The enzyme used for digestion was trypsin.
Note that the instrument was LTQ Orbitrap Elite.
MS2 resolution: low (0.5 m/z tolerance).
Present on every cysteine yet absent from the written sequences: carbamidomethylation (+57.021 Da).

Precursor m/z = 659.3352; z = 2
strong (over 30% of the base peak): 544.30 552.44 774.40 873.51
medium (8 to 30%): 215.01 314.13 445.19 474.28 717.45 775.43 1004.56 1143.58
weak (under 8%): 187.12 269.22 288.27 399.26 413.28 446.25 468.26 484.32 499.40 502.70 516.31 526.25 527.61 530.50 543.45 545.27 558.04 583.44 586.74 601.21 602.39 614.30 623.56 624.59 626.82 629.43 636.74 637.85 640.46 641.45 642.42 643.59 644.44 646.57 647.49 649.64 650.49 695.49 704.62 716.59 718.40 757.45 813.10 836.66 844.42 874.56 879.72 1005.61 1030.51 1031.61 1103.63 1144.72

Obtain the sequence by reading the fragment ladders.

Precursor neutral mass is 1316.656 Da (m/z 659.3352, charge state 2+).

Stepping through the y ions from the C-terminus, beginning from water plus a proton (19.018):
y2 288.27: +269.25 = possibly L/I + R
y3 474.28: +186.01 = W
y5 717.45: +243.17 = possibly D + K/Q, or E + N, or G + W, or R + S
y6 774.40: +56.95 = G
y7 873.51: +99.11 = V
y8 1004.56: +131.05 = M
y9 1103.63: +99.07 = V
The last y ion falls 214.03 short of MH+, which corresponds to possibly D + V, or L/I + T

b series (read from the N-terminus; start 1.007, a proton):
b2 215.01: +214.00 = possibly D + V, or L/I + T
b3 314.13: +99.12 = V
b4 445.19: +131.06 = M
b5 544.30: +99.11 = V
b ion 844.42: +300.12 = possibly H + Y, or N + W
b ion 1030.51: +186.09 = W
b ion 1143.58: +113.07 = L/I
Remaining mass between the last b ion and MH+ - H2O: 156.07 = R

These singly charged ions give only part of the sequence: [214.00 Da]VMVG[243.17 Da]WLR. Leu and Ile weigh the same, so both are written L.

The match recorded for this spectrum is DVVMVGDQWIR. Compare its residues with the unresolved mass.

214.00 = DV (calculated 214.095)
243.17 = DQ (calculated 243.086)
Total: 1316.655 Da calculated, 1316.656 Da from the precursor.

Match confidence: 99%
Annotation: 187.12 is a2; 215.01 is b2; 288.27 is y2; 314.13 is b3; 445.19 is b4; 446.25 is b4 M+1; 474.28 is y3; 516.31 is a5; 526.25 is b5-H2O; 544.30 is b5; 545.27 is b5 M+1; 552.44 is y9++; 650.49 is precursor-H2O++; 717.45 is y5; 718.40 is y5 M+1; 757.45 is y6-NH3; 774.40 is y6; 775.43 is y6 M+1; 844.42 is b8; 873.51 is y7; 874.56 is y7 M+1; 1004.56 is y8; 1005.61 is y8 M+1; 1030.51 is b9; 1031.61 is b9 M+1; 1103.63 is y9; 1143.58 is b10; 1144.72 is b10 M+1